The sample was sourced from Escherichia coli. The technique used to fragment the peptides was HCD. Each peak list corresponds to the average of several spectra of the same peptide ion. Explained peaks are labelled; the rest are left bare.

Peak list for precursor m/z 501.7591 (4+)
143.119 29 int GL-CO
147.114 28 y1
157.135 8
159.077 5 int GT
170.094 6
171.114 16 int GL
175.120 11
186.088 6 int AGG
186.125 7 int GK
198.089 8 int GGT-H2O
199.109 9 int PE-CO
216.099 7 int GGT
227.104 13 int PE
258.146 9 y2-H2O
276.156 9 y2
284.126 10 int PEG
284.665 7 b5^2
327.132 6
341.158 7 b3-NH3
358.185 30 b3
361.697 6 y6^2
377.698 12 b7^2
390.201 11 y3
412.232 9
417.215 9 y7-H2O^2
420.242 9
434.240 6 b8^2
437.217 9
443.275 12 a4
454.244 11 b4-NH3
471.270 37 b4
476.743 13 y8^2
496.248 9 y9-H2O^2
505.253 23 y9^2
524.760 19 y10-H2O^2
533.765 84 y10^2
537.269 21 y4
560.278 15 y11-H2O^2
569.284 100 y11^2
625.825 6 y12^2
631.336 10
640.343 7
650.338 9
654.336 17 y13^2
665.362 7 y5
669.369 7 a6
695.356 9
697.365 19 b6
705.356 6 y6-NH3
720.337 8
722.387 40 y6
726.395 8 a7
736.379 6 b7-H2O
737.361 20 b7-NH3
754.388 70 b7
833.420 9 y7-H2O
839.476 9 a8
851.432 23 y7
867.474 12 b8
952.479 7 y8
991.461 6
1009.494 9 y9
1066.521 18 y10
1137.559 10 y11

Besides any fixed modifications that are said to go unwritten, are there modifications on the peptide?
No modifications to list.

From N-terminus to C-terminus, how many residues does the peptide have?
Its length is 19 residues.

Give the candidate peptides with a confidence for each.
NSRIPEGLAGGTEGKFNEK [very high]

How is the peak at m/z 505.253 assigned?
m/z: 505.253 | Ion: y9^2 | Description: the last 9 residues (GTEGKFNEK), charge 2+

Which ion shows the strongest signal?
m/z 569.284, ion y11^2, the last 11 residues (AGGTEGKFNEK), charge 2+.

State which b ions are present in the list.
b3, b4, b5, b6, b7 and b8.

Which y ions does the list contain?
y1, y2, y3, y4, y5, y6, y7, y8, y9, y10, y11, y12 and y13.